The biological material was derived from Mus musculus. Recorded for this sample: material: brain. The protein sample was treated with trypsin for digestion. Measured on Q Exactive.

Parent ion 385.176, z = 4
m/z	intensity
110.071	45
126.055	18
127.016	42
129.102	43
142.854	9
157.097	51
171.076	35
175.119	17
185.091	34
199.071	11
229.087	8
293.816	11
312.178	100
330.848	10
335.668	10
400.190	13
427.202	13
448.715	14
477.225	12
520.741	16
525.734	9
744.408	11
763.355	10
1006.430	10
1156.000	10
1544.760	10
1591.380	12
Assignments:
y1 +R 175.119
y2 +H 312.178
y3 +N[Deamidated] 427.202
y5++ +DK 335.668
y6++ +E 400.190
y7++ +P 448.715
y8++ +G 477.225
y9++ +S 520.741
b2-H2O 199.071
int. SP-CO 157.097
int. SP 185.091
imm(H) 110.071
Assignment: ESPSPSGPEDKN[Deamidated]HR (99%)
Modified residues: deamidation on N12 | Intensity explained: 58% | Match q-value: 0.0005 | Protein match: MAP7 domain-containing protein 1 (Map7d1, A2AJI0) | Organism: Mus musculus | Stretches of unproven order: E1-P5, D10-K11